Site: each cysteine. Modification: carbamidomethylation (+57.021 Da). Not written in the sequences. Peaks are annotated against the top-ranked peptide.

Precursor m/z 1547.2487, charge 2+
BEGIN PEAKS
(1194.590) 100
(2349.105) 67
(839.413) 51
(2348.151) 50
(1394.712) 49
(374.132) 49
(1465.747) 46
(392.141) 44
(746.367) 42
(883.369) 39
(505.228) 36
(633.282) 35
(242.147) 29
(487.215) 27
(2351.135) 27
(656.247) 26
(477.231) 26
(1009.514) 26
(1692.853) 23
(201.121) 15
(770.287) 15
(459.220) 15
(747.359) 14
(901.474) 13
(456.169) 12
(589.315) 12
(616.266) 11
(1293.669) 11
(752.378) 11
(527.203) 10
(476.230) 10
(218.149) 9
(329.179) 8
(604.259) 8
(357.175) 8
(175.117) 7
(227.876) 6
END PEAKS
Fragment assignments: 218.149 y2 +AK; 476.230 y4 +EE; 589.315 y5 +I; 752.378 y6 +Y; 839.413 y7 +S; 1009.514 y9 +AV; 1194.590 y11 +GQ; 1293.669 y12 +V; 1394.712 y13 +T; 1465.747 y14 +A; 1692.853 y16 +NI; 2348.151 y22; 392.141 b3 +EFD; 505.228 b4 +I; 633.282 b5 +Q; 746.367 b6 +I; 201.121 y2-NH3; 329.179 y3-H2O; 374.132 b3-H2O; 487.215 b4-H2O; 616.266 b5-NH3; 477.231 a4; 242.147 internal-IQ; 357.175 internal-DIQ; 456.169 internal-PDDQ; 527.203 internal-PDDQA; 656.247 internal-PDDQAE
Proposed sequence: EFDIQIPDDQAENIATVGQAVSYIEEAK
How sure: high
PTMs: none | Monoisotopic mass: 3092.4826 Da | Mass error: +0.1 ppm | Explained intensity: 79% | Bonds covered: 15 of 27 | Precursor neutral mass: 3092.483 Da | Order not shown by the fragments: E1-D3, P7-E12, N13-I14, G18-Q19, A20-V21, A27-K28

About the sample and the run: Protease: trypsin. Source instrument: Q Exactive.